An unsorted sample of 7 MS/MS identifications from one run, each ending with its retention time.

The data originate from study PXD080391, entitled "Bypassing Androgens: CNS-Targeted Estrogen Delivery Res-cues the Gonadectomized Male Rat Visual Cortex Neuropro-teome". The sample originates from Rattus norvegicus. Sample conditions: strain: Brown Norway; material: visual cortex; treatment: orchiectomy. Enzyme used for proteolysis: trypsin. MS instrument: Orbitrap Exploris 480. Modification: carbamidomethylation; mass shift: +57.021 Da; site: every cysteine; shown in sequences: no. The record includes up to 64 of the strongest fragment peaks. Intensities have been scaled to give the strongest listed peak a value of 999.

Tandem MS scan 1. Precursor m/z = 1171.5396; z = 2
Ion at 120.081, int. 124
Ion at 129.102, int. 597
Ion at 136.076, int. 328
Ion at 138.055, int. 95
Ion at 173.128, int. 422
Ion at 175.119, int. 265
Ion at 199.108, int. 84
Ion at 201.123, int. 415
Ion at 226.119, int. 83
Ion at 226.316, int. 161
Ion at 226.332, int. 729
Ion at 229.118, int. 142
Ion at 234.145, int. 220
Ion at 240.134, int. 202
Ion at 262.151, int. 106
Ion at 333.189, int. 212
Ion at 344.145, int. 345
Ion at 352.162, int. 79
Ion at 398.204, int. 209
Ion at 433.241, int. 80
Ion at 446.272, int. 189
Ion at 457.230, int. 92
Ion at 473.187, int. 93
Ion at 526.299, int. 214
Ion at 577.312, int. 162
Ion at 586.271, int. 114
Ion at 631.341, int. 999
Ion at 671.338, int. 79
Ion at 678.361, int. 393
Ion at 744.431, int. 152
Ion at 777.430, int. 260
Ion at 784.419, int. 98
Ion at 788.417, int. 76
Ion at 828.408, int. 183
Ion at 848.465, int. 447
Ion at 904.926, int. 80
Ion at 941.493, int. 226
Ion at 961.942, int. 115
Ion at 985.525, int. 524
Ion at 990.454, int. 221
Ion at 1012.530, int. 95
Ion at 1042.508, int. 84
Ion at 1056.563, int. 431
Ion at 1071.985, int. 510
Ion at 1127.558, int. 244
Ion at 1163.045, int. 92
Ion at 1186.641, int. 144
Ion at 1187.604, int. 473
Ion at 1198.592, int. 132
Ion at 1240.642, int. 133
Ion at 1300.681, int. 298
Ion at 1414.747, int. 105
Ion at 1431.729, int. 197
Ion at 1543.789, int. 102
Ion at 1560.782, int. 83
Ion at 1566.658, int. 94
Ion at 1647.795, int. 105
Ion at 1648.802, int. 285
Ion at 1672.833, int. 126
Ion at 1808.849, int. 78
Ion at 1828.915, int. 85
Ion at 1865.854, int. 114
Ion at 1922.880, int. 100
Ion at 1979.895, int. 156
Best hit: TVYGGGCSEMLMAHAVTMLASR
Posterior probability: 99%
Interpreted peaks: imm. Y (136.076), a2 (173.128), y1 (175.119), b2 (201.123), y2 (262.151), y3 (333.189), y4 (446.272), y5 (577.312), y6 (678.361), y7 (777.430), y8 (848.465), y9 (985.525), y10 (1056.563), y11 (1187.604), y12 (1300.681), y13 (1431.729), y14 (1560.782), y15 (1647.795)
Elution time: 82.8 minutes

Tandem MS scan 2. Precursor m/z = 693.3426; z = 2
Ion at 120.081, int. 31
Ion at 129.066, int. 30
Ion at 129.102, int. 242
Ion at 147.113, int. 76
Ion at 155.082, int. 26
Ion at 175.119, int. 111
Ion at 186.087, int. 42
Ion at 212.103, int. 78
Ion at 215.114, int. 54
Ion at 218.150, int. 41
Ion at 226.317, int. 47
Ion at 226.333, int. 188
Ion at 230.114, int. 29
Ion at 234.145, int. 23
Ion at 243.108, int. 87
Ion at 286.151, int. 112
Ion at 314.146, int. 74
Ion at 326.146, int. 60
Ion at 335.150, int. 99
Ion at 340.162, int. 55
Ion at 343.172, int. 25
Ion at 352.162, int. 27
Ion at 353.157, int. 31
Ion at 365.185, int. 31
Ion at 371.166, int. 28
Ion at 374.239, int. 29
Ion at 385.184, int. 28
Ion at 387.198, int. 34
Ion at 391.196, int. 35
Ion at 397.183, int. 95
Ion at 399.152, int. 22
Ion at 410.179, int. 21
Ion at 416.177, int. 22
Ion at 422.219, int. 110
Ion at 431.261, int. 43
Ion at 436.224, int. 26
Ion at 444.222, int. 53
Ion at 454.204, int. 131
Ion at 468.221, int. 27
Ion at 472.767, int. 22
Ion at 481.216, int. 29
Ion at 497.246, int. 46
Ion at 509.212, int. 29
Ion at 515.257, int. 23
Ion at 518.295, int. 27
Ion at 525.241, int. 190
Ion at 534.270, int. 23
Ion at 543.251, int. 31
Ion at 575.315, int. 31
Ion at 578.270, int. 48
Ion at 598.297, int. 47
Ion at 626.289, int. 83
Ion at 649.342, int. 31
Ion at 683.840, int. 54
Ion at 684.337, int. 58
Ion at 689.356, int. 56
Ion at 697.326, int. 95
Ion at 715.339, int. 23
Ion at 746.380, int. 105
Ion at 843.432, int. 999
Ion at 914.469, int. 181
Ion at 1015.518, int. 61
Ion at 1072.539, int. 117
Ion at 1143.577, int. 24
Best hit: GAGGAGTAPGGGGSGGVAK
Posterior probability: 99%
Interpreted peaks: b2 (129.066), y1-H2O (129.102), y1 (147.113), int. PG (155.082), b3 (186.087), int. PGG (212.103), a4 (215.114), y2 (218.150), int. AGT (230.114), b4 (243.108), a5 (286.151), b5 (314.146), int. PGGGG (326.146), a6 (343.172), b6-H2O (353.157), b6 (371.166), y4 (374.239), y11^2+ (422.219), y5 (431.261), b7-H2O (454.204), a8 (515.257), y6 (518.295), b8-H2O (525.241), b8 (543.251), y7 (575.315), prec-H2O^2+ (684.337), y9 (689.356), b10 (697.326), y10 (746.380), y11 (843.432), y12 (914.469), y13 (1015.518), y14 (1072.539), y15 (1143.577)
Elution time: 19.8 minutes

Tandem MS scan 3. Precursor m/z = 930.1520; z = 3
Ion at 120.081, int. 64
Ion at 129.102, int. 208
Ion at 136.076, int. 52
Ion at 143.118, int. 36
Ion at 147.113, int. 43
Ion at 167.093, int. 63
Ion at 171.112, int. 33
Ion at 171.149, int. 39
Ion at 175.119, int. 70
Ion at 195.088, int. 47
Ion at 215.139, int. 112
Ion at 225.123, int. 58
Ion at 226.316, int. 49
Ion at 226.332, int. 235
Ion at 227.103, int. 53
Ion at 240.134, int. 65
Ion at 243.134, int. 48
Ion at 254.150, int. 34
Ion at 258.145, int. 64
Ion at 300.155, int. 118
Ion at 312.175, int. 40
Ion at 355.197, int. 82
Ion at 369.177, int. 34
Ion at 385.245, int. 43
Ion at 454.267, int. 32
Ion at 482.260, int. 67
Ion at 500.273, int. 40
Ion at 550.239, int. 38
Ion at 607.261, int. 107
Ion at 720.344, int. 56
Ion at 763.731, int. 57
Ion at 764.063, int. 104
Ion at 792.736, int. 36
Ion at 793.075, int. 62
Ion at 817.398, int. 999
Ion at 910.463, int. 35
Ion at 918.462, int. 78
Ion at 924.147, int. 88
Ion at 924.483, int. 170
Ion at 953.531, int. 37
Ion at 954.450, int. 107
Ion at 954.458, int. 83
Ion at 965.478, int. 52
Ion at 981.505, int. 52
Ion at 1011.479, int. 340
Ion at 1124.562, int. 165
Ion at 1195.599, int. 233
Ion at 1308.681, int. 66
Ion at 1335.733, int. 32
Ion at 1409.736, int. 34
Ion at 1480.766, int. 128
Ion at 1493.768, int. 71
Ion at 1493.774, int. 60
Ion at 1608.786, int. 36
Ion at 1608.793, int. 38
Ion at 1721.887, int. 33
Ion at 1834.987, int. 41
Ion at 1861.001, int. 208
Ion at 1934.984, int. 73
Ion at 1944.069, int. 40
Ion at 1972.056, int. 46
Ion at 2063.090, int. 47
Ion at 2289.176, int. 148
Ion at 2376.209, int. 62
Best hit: ELGLSPEKVNIDGGAIALGHPLGASGCR
Posterior probability: 99%
Interpreted peaks: int. LG-CO (143.118), int. GH-CO (167.093), int. LG (171.112), y1 (175.119), int. GH (195.088), a2 (215.139), b2-H2O (225.123), int. PE (227.103), int. EK-H2O (240.134), b2 (243.134), int. EK (258.145), b3 (300.155), int. PEK (355.197), int. PEKV (454.267), b5-H2O (482.260), b5 (500.273), y5 (550.239), y6 (607.261), y7 (720.344), y8 (817.398), y19^2+ (918.462), prec-H2O^3+ (924.147), prec-NH3^3+ (924.483), b9 (953.531), y9 (954.458), y10 (1011.479), y11 (1124.562), y12 (1195.599), y13 (1308.681), b14 (1409.736), b15 (1480.766), y16 (1493.768), y17 (1608.793), y18 (1721.887), b19 (1834.987), y20 (1934.984), b20 (1972.056), y21 (2063.090), y23 (2289.176), y24 (2376.209)
Elution time: 70.6 minutes

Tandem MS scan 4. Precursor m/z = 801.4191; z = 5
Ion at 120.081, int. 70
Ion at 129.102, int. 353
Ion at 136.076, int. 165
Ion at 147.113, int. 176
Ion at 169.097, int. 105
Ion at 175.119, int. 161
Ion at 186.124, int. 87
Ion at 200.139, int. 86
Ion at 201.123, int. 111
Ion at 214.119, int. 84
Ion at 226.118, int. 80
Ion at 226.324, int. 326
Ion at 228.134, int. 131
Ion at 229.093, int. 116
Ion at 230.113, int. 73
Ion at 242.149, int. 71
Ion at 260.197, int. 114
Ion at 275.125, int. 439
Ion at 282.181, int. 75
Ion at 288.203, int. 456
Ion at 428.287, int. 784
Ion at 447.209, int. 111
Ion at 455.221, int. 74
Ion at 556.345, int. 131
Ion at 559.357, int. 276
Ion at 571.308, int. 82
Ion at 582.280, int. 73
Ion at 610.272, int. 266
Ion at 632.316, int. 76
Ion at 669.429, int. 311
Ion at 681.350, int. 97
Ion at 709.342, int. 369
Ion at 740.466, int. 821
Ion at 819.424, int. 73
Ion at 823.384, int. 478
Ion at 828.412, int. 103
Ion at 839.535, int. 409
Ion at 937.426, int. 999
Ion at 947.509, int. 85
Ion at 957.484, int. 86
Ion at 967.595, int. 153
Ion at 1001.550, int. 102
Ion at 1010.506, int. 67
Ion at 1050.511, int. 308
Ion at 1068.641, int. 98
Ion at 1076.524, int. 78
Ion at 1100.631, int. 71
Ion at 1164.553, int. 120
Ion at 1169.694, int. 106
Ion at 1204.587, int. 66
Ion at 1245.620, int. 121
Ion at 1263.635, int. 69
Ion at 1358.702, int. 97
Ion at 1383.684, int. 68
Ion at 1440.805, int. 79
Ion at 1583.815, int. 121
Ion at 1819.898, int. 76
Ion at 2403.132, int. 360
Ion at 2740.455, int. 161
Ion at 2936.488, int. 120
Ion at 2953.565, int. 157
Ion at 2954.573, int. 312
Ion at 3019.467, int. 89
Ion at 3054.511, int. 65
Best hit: HHATYVNNLNVTEEKYHEALAKGDVTTQVALQPALK
Posterior probability: 99%
Interpreted peaks: y1-H2O (129.102), imm. Y (136.076), y1 (147.113), int. PA (169.097), int. KG (186.124), int. AK (200.139), int. VT (201.123), int. VN (214.119), int. QP (226.118), int. NN (229.093), int. TQ (230.113), int. LQ (242.149), y2 (260.197), b2 (275.125), int. PAL (282.181), y4 (428.287), b4 (447.209), y5 (556.345), a5 (582.280), b5 (610.272), b11^2+ (632.316), y6 (669.429), a6 (681.350), b6 (709.342), y7 (740.466), b7 (823.384), y8 (839.535), b8 (937.426), y9 (967.595), b9 (1050.511), y10 (1068.641), b10 (1164.553), y11 (1169.694), b11-H2O (1245.620), y14 (1440.805), y25 (2740.455), y27 (2953.565), y27 13C (2954.573), b27-NH3 (3019.467)
Likely co-fragmented peptide: QVIHPNQIAVVQEQFTPTPEK/3 at m/z 801.76, with b2 (228.134), y5 (571.308), y7 (819.424), b9 (1001.550), y9 (1076.524), y10 (1204.587)
Elution time: 62.2 minutes

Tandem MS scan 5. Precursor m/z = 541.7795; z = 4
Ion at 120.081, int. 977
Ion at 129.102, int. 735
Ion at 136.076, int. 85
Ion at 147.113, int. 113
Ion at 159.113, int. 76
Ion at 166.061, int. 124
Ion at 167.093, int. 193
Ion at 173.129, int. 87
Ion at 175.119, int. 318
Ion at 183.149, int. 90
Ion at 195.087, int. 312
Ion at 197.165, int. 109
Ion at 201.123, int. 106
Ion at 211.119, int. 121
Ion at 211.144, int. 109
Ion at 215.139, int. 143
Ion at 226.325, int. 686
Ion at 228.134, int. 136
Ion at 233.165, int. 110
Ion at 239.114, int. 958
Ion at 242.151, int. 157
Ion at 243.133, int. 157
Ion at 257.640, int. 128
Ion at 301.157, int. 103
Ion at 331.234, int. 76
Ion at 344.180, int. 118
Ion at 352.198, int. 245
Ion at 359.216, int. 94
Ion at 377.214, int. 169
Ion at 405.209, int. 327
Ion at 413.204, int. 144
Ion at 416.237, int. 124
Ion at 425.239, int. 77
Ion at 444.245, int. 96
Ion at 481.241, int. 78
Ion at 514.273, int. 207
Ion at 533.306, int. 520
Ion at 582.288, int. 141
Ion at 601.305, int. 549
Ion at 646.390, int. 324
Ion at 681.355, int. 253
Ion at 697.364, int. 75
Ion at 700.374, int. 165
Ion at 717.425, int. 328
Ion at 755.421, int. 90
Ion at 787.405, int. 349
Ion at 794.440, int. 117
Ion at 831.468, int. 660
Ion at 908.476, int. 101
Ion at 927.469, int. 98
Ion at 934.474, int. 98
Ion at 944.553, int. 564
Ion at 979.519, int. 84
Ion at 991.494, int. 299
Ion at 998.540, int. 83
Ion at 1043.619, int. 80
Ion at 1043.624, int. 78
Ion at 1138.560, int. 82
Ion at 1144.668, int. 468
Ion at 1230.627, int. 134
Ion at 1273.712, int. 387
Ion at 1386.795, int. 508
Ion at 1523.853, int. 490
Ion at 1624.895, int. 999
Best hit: KLFQEHGSVFGFSVSHTTR
Posterior probability: 99%
Interpreted peaks: imm. F (120.081), y1 (175.119), y4^2+ (257.640), y5^2+ (301.157), y3 (377.214), y4 (514.273), y5 (601.305), y6 (700.374), y7 (787.405), b8 (927.469), y8 (934.474), y9 (991.494), y10 (1138.560), b11 (1230.627)
Likely co-fragmented peptide: THIETVINALKTER/3 at m/z 542.31, with b2 (239.114), b3 (352.198), y3 (405.209), b4 (481.241), y4 (533.306), b5 (582.288), y5 (646.390), b6 (681.355), y6 (717.425), b7 (794.440), y7 (831.468), y8 (944.553), b9 (979.519), y9 (1043.619), y10 (1144.668), y11 (1273.712), y12 (1386.795), y13 (1523.853)
Elution time: 51.7 minutes

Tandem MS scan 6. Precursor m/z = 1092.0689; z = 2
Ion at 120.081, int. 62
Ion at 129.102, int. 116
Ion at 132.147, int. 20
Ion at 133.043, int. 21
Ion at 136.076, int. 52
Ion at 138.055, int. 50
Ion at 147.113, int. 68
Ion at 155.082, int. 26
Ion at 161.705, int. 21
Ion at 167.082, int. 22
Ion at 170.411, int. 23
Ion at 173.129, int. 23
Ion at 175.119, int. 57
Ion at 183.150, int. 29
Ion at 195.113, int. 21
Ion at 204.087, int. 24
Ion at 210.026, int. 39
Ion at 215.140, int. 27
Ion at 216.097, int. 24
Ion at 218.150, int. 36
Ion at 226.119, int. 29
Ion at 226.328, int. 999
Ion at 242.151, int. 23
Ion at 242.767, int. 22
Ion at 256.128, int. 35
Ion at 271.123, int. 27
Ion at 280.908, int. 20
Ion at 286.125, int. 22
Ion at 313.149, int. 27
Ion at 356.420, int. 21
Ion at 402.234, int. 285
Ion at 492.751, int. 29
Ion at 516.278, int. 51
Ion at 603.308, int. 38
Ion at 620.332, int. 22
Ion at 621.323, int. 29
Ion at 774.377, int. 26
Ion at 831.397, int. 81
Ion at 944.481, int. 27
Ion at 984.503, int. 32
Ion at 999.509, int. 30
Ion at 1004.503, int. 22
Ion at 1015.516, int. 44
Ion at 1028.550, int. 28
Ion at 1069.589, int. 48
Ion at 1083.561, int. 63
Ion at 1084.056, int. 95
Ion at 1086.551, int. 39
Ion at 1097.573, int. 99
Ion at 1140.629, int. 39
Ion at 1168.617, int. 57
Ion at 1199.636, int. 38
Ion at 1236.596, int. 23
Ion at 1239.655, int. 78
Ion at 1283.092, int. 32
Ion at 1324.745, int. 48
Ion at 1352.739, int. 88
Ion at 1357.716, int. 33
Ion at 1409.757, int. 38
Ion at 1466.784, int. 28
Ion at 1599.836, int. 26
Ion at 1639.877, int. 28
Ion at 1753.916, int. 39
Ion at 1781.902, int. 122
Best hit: MRYVASYLLAALGGNSNPSAK
Posterior probability: 99%
Interpreted peaks: y1-H2O (129.102), imm. Y (136.076), y1 (147.113), y2 (218.150), int. ALG (242.151), int. PSA (256.128), b2-NH3 (271.123), y4 (402.234), y5 (516.278), y6 (603.308), b11^2+ (620.332), b5 (621.323), y8 (774.377), y9 (831.397), y10 (944.481), b8 (984.503), y11 (1015.516), a9 (1069.589), prec-NH3^2+ (1083.561), prec-NH3^2+ 13C (1084.056), y12 (1086.551), b9 (1097.573), a10 (1140.629), b10 (1168.617), y13 (1199.636), b11 (1239.655), a12 (1324.745), b12 (1352.739), b13 (1409.757), b14 (1466.784), a17 (1753.916), b17 (1781.902)
Elution time: 80.6 minutes

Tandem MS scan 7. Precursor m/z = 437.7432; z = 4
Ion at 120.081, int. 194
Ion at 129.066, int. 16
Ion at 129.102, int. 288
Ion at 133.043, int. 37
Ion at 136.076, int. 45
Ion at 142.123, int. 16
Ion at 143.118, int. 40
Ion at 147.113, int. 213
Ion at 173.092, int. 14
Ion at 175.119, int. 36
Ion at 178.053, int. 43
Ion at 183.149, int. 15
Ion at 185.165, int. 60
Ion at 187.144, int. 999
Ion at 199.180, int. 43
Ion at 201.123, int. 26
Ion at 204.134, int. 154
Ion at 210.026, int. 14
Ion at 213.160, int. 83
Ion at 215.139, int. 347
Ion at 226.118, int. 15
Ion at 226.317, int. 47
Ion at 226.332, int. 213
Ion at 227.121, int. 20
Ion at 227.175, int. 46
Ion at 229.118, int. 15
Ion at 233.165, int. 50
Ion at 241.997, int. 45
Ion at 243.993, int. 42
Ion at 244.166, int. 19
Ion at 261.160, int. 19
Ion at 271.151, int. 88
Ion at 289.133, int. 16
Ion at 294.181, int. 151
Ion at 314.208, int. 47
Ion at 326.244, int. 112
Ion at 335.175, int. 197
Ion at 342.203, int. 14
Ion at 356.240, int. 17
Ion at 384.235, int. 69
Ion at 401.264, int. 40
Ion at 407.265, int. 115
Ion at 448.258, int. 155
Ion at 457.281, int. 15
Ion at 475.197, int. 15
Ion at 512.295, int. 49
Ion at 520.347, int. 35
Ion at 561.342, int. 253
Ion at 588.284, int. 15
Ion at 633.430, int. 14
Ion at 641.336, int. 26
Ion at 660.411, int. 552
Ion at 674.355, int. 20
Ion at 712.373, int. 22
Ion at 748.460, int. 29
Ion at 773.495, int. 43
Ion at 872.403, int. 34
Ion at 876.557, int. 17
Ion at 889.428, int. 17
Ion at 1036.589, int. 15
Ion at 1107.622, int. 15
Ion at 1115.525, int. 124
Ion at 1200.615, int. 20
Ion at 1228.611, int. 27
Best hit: NRLQEACKDILLFK
Posterior probability: 99%
Interpreted peaks: imm. F (120.081), y1-H2O (129.102), imm. C(cam) (133.043), y1 (147.113), y3^2+ (204.134), b2 (271.151), y2 (294.181), int. DIL (342.203), a3 (356.240), b3 (384.235), y3 (407.265), int. ACKD (475.197), b4 (512.295), y4 (520.347), y5 (633.430), b5 (641.336), y11-NH3^2+ (674.355), b6 (712.373), y6 (748.460), b7 (872.403), y7 (876.557), y8 (1036.589), y9 (1107.622), b9 (1115.525), a10 (1200.615), b10 (1228.611)
Likely co-fragmented peptide: TLVLLMGK/2 at m/z 437.78, with b2 (215.139), b3 (314.208), y3 (335.175), y4 (448.258), y5 (561.342), y6 (660.411), y7 (773.495)
Elution time: 60.2 minutes